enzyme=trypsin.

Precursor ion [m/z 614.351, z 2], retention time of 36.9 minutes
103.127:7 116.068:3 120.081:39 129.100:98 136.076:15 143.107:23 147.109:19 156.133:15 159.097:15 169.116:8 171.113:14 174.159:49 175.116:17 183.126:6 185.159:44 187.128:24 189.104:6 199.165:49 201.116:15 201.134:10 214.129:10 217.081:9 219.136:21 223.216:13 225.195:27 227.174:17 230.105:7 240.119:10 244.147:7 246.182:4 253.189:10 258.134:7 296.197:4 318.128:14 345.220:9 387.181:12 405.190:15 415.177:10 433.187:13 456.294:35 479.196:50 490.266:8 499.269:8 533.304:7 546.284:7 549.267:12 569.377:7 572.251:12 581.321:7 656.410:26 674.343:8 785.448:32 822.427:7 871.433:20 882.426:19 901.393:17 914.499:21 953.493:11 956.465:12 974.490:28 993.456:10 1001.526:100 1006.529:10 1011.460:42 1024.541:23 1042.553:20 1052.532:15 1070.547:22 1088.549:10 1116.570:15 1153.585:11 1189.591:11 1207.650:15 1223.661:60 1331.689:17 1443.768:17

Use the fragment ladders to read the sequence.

The precursor at m/z 614.351 with charge 2+ has a neutral mass of 1226.687 Da.

Series: y; read from: C-terminus; start: water plus a proton (19.018):
y1 175.116: +156.098 = R
y(n) 456.294: +281.178 = a stretch of undetermined residues
y(n) 569.377: +113.083 = L/I
y(n) 656.410: +87.033 = S
y(n) 785.448: +129.038 = E
y(n) 914.499: +129.051 = E
y(n) 1001.526: +87.027 = S
Taking the last y ion from MH+ leaves 226.17 = perhaps L/I + L/I

Sequence with mass gaps: {226.17}SEESL{281.178}R. Read L as L or I.

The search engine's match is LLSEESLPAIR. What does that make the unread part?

The gap of 226.17 is LL, calculated 226.168.
The gap of 281.178 is PAI, calculated 281.174.
Its calculated mass is 1226.687 Da, and the precursor gives 1226.687.

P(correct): 99%
Matched peaks:
| m/z | ion |
|---|---|
| 175.12 | y1+ |
| 227.17 | b2+ |
| 296.20 | b3-H2O+ |
| 456.29 | y4+ |
| 569.38 | y5+ |
| 656.41 | y6+ |
| 785.45 | y7+ |
| 914.50 | y8+ |
| 1001.53 | y9+ |